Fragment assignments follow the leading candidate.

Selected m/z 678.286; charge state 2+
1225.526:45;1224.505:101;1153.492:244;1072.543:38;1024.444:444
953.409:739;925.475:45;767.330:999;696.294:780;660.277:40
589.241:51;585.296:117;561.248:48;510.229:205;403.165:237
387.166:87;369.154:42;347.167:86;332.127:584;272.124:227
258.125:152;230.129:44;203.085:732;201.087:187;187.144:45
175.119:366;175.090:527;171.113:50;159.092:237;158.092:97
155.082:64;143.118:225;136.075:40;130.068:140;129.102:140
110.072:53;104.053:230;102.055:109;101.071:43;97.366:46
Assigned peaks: 175.119 = y_1, 347.167 = y_3, 510.229 = y_4, 696.294 = y_6, 767.330 = y_7, 953.409 = y_8, 1024.444 = y_9, 1153.492 = y_10, 203.085 = b_2, 332.127 = b_3, 403.165 = b_4, 589.241 = b_5, 660.277 = b_6, 158.092 = y_1-17, 175.090 = a_2, 561.248 = a_5, 201.087 = internal AE, 230.129 = internal AW-28, 258.125 = internal AW, 272.124 = internal AEA, 369.154 = internal EAW-18, 387.166 = internal EAW, 102.055 = Imm-E, 104.053 = Imm-M, 136.075 = Imm-Y, 159.092 = Imm-W
Sequences that fit: {"MAEAWAGEYGDR": "99%"}
Modified residues: none | Molecular formula: C58H82N16O20S | Matched intensity: 87% | Cleavages seen: 8 of 11 | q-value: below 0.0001 | Protein match: Ribosomal RNA small subunit methyltransferase H (rsmH, A1AZK1) | Taxon: Paracoccus denitrificans | Order not shown by the fragments: M1-A2, G7-E8, G10-D11

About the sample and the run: Sample from Paracoccus denitrificans SD1. The protease used was trypsin. The fragmentation method was HCD, and the measurements were made on Orbitrap Exploris 480.